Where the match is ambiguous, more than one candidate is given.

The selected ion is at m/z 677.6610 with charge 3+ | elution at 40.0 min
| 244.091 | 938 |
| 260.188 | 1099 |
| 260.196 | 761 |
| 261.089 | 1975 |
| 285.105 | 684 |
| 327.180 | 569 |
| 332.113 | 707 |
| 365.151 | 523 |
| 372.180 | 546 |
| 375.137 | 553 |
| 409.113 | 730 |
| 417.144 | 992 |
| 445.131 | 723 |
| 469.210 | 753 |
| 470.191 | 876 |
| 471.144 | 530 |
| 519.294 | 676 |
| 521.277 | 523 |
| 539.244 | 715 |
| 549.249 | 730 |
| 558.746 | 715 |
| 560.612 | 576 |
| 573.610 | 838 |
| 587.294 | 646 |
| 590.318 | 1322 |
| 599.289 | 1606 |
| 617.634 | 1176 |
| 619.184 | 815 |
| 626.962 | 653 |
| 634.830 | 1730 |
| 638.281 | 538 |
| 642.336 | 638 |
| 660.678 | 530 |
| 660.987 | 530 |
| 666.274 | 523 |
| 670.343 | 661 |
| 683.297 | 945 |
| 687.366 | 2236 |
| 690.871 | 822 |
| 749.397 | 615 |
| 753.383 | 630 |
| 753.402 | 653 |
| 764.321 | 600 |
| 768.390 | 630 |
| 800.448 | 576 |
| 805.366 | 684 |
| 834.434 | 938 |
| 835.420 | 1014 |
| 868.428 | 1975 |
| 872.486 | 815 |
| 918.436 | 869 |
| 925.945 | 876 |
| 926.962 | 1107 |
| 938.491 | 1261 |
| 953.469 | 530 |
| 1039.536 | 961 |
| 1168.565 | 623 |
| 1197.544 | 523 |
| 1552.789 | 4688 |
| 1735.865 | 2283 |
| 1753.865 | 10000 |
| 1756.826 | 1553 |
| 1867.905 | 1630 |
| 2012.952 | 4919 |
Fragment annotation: 260.196 -> y2, 590.318 -> y5, 753.383 -> y6, 938.491 -> y8, 1039.536 -> y9, 1168.565 -> y10, 690.871 -> y12++, 1552.789 -> y14, 1753.865 -> y16, 1867.905 -> y17, 365.151 -> b3, 764.321 -> b7, 768.390 -> y14-NH3++, 1735.865 -> y16-H2O, 868.428 -> y16-H2O++, 925.945 -> y17-NH3++, 261.089 -> b2-NH3, 244.091 -> int(QD)
Candidate: YNSNGDLVETGKYSQDLK
Confidence: confident
PTMs: none
Chemical formula: C87H135N23O33
Mass error: +0.9 ppm
Explained intensity: 44%
Cleavages seen: 12 of 17
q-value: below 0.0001
Source protein: MORN repeat protein (Fjoh_0610, A5FMC4)
Location: 129-146

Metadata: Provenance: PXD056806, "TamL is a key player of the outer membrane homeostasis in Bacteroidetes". The sample comes from Flavobacterium johnsoniae. Conditions of this sample: medium: CYE medium. The proteins had been digested by trypsin. The instrument used was timsTOF Pro.